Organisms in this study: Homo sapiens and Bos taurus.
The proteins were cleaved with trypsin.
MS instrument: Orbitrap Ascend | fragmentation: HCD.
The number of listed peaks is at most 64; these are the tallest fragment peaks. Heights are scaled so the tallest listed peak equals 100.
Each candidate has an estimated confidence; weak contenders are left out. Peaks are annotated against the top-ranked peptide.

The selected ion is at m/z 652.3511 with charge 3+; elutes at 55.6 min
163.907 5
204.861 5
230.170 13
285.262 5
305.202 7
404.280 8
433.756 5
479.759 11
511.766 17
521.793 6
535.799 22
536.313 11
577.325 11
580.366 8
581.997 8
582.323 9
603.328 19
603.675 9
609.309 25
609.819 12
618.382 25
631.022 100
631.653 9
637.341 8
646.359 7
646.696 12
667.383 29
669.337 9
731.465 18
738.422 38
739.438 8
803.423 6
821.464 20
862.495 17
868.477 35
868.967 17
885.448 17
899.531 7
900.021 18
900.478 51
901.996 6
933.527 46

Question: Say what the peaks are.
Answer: 631.022 parent-CH4SO+++ | 933.527 b6+ | 738.422 y4+ | 667.383 y3+ | 618.382 b3+ | 609.309 b8++ | 535.799 b7++ | 821.464 y5-CH4SO+ | 731.465 b4+ | 862.495 b5+ | 885.448 y5+ | 511.766 y6++ | 646.696 parent-H2O+++ iso1 | 669.337 y9++ | 637.341 y9-CH4SO++ | 580.366 y2+ | 404.280 b1+ | 646.359 parent-H2O+++

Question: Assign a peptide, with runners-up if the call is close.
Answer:
- (+304.21)-VVDLMAHM(+15.99)ASK(+304.21)E (firm, 99%)